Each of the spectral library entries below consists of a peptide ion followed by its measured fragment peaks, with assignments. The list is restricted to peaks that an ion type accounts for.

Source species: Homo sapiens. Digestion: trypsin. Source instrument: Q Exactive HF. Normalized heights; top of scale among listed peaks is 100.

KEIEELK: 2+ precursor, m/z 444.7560
-----
84.045 / 6 imm. E-H2O
84.081 / 100 imm. K-NH3
86.097 / 29 imm. L/I
101.108 / 5 a1
102.056 / 7 imm. E
129.103 / 47 y1-H2O
130.086 / 16 y1-NH3
147.113 / 22 y1
240.134 / 5 b2-H2O
241.118 / 3 b2-NH3
242.186 / 2 y2-H2O
258.145 / 2 b2
260.197 / 13 y2
354.164 / 3 internal-EIE-H2O
371.231 / 3 b3
372.177 / 7 internal-EIE
389.241 / 2 y3
436.241 / 4 precursor-NH3²⁺
500.277 / 2 b4
501.223 / 3 internal-EIEE
518.283 / 3 y4
612.292 / 2 b5-NH3
629.319 / 2 b5
631.366 / 6 y5
742.397 / 3 b6
760.408 / 8 y6
-----
Confidence: near certain, 98%

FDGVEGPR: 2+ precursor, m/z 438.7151
-----
70.066 / 73 imm. P
72.082 / 33 imm. V
84.045 / 8 imm. E-H2O
88.040 / 5 imm. D
102.055 / 6 imm. E
120.081 / 100 imm. F
155.081 / 3 internal-GP
158.092 / 3 y1-NH3
175.119 / 14 y1
201.124 / 29 internal-VE-CO
229.119 / 10 internal-VE
235.108 / 9 a2
255.145 / 4 y2-NH3
263.103 / 7 b2
312.165 / 3 y3-NH3
320.125 / 6 b3
329.194 / 11 y3
458.238 / 8 y4
614.326 / 14 y6
729.354 / 10 y7
-----
Confidence: near certain, 99%